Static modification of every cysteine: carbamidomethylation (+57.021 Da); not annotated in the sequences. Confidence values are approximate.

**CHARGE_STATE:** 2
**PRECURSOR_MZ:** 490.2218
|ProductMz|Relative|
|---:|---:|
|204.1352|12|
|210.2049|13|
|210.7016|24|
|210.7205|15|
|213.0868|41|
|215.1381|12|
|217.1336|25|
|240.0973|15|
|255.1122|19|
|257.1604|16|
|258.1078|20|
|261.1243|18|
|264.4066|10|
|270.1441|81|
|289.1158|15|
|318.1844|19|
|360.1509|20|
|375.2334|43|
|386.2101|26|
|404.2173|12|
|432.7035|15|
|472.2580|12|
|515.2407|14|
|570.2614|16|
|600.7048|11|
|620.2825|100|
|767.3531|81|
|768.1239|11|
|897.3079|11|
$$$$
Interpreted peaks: 404.22 = y3 +QEK, 620.28 = y5 +SE, 767.35 = y6 +F, 432.70 = y7 2+ +P, 213.09 = b2 +DP, 360.15 = b3 +F, 386.21 = y3-H2O, 515.24 = y4-H2O, 240.10 = internal-EQ-H2O, 258.11 = internal-EQ
Peptide candidates:
* DPFSEQEK	95%
PTMs: none | Elemental formula: C42H62N10O17 | Monoisotopic mass: 978.4294 Da | Precursor error: -0.4 ppm | Matched intensity: 47% | Bond coverage: 4 of 7 | Measured neutral mass: 978.429 Da

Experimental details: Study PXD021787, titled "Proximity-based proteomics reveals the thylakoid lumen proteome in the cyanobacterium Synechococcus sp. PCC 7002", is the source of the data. Organisms in this study: Synechococcus sp. and Picosynechococcus sp. PCC 7002. Recorded for this sample: strain: PCC 7002; material: cells; medium: A+ medium, 37 °C, continuous light; treatment: biotin-phenol 2.5 mM 30 min then H2O2 10 mM 1 min (APEX2 labelling); extract: streptavidin enrichment of biotinylated proteins, on-bead trypsin digest. The sample was digested using trypsin. The spectra were recorded on Q Exactive HF-X. Where isotope peaks gave a fragment's charge, it was converted to its singly charged m/z.